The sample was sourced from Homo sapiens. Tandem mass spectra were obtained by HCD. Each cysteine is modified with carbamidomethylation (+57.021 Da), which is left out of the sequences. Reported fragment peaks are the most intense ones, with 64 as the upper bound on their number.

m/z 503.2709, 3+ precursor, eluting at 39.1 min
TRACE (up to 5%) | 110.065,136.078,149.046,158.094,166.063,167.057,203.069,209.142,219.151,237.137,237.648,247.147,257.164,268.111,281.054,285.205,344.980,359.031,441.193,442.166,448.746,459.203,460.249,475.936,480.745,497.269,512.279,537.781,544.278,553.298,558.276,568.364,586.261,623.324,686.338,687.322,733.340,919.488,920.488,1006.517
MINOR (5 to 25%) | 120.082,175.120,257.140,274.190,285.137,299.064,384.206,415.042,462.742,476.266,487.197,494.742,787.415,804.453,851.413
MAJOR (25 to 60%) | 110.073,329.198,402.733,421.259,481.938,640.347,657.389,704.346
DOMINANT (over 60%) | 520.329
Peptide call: RM[+15.9949]VVSDFHVFVR [0.99]
Precursor error: +9.5 ppm
Source protein: Monoglyceride lipase (MGLL, Q99685)
Protein positions: 87-98
Protein's organism: Homo sapiens
Precursor neutral mass: 1506.791 Da
Order not shown by the fragments: R1-V3
Ions assigned: 110.073 [imm. H], 120.082 [imm. F], 158.094 [y1-NH3], 175.120 [y1], 203.069 [int SD], 209.142 [int HV-CO], 219.151 [int VF-CO], 237.137 [int HV], 247.147 [int VF], 257.140 [int FH-CO], 257.164 [y2-NH3], 274.190 [y2], 285.137 [int FH], 329.198 [y5^2+], 384.206 [int FHV], 402.733 [y6^2+], 421.259 [y3], 460.249 [y7^2+], 481.938 [parent-CH4SO^3+], 487.197 [int SDFH], 494.742 [b8^2+], 497.269 [parent-H2O^3+], 520.329 [y4], 544.278 [b9^2+], 553.298 [y9^2+], 640.347 [b6-CH4SO], 657.389 [y5], 686.338 [b6-H2O], 687.322 [b6-NH3], 704.346 [b6], 787.415 [b7-CH4SO], 804.453 [y6], 851.413 [b7], 919.488 [y7], 1006.517 [y8]